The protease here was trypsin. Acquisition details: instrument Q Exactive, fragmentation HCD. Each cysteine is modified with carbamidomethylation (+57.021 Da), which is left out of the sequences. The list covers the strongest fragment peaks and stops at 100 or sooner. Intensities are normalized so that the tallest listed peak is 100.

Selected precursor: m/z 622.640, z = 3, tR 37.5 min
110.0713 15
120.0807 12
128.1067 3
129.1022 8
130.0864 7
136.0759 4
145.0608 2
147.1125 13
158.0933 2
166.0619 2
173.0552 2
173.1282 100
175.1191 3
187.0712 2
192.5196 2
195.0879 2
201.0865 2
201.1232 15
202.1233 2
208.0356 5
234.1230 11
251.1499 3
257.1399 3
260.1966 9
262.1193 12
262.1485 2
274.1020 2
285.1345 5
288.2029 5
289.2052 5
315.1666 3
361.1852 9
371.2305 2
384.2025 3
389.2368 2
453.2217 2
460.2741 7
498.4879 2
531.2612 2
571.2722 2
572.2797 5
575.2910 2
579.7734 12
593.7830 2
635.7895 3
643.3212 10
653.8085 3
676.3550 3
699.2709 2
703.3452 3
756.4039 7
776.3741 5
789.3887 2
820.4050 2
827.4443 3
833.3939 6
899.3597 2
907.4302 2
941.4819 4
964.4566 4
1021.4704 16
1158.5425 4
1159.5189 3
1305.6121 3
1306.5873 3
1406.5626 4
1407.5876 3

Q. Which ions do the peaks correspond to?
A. H immonium = 110.0713 | F immonium = 120.0807 | y1-H2O = 129.1022 | y1-NH3 = 130.0864 | internal-GS = 145.0608 | y1 = 147.1125 | a2 = 173.1282 | internal-DA = 187.0712 | internal-HG = 195.0879 | internal-AE = 201.0865 | b2 = 201.1232 | internal-NF-CO = 234.1230 | internal-FH-CO = 257.1399 | y2 = 260.1966 | internal-NF = 262.1193 | internal-FH = 285.1345 | b3 = 315.1666 | internal-NFV = 361.1852 | y3-H2O = 371.2305 | internal-VFH = 384.2025 | y3 = 389.2368 | y4 = 460.2741 | y12^2+ = 579.7734 | y6 = 676.3550 | y15^2+ = 776.3741 | y8 = 820.4050 | y16^2+ = 833.3939 | y9 = 907.4302 | y10 = 964.4566 | y11 = 1021.4704 | y12 = 1158.5425 | y13 = 1305.6121

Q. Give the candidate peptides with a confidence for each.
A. SLNFVFHGGSGSTDAEIK
Probability: 0.99
Lower-ranked matches: none

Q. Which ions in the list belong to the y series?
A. y1, y2, y3, y4, y6, y8, y9, y10, y11, y12, y13, y15 and y16.